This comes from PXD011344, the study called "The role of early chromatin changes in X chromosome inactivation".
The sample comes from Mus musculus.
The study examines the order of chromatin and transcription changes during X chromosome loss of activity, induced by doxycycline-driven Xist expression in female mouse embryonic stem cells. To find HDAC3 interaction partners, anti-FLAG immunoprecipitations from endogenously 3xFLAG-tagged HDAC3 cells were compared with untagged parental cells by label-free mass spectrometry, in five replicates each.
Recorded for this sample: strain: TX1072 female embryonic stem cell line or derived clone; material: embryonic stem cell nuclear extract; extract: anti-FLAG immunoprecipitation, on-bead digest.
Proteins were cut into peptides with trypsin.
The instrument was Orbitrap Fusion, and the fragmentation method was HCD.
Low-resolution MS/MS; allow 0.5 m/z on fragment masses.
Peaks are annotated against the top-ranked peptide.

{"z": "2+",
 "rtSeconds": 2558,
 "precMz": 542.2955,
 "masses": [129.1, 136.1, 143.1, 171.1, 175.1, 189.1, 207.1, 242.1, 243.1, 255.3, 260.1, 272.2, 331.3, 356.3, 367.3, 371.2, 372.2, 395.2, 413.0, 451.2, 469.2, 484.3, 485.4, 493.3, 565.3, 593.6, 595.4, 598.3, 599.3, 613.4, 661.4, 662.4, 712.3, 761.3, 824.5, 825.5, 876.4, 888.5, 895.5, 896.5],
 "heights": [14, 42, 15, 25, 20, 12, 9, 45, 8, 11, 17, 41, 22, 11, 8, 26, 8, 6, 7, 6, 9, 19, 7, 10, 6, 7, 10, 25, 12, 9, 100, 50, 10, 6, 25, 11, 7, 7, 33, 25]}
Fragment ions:
  175.1 y1 +R
  451.2 y3 +LY
  661.4 y5 +PL
  331.3 y5^2
  824.5 y6 +Y
  413.0 y6^2
  895.5 y7 +A
  189.1 b2 +ST
  260.1 b3 +A
  171.1 b2-H2O
  242.1 b3-H2O
  395.2 a4
  136.1 immonium Y
  662.4 y5+i
  825.5 y6+i
Peptide matches:
1. STAYPLLYR (almost certain)
Modifications: none | Precursor mass error: +0.4 ppm | Share of listed intensity explained: 57% | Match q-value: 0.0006 | Protein: Nuclear receptor corepressor 2 (Ncor2, Q9WU42) | Residues: 2194-2202 | Protein's organism: Mus musculus | Neutral mass: 1082.576 Da | Residues the ladder does not order: S1-T2, P5-L6, L7-Y8